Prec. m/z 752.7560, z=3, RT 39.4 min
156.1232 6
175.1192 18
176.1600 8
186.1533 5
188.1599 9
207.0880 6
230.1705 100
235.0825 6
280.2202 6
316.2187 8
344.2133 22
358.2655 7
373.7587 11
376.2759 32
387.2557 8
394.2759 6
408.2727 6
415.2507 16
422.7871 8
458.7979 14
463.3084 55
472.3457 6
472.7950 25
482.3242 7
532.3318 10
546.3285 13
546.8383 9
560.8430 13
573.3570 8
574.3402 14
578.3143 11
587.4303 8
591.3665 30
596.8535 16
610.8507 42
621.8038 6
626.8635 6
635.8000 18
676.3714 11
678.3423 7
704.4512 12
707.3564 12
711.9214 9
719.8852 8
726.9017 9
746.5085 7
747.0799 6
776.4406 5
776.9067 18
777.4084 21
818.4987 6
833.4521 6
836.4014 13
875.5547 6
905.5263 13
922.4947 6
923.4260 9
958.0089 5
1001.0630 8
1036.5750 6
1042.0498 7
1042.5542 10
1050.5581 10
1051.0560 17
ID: (+229.16)-K(+229.16)K(+100.02)EFEMSNLQSK(+229.16) (strong)
Modifications: a TMT 6/10/11-plex tag on the N-terminus, a TMT 6/10/11-plex tag on K1, succinylation on K2 and a TMT 6/10/11-plex tag on K12
Precursor mass error: +1.0 ppm
Bonds covered: 11 of 11
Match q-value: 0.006
Fragment ions: 230.1705 = tag ion; 463.3084 = y2; 610.8507 = b5^2+; 376.2759 = y1; 591.3665 = y3; 472.7950 = b3^2+; 344.2133 = y4-17^2+; 777.4084 = b8^2+ 13C; 776.9067 = b8^2+; 574.3402 = y3-17; 905.5263 = y6; 546.3285 = b4^2+; 704.4512 = y4; 676.3714 = b6^2+; 587.4303 = b1; 719.8852 = b7^2+; 573.3570 = y3-18; 358.2655 = y1-18; 408.2727 = b2^2+; 818.4987 = y5; 747.0799 = parent-17^3+; 1036.5750 = y7; 833.4521 = b9^2+

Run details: Sample source (organism): Mus musculus. Sample conditions: strain: C57BL/6 background; material: tibialis anterior muscle; health: mixed: healthy and Duchenne muscular dystrophy models; time: 16 weeks of age; multiplexed genotypes: wild type, mdx, mdx52 (3 mice each); fraction: IEF fraction 72. Proteolytic enzyme: trypsin. Mass spectrometer: Q Exactive. Fragmentation method: HCD.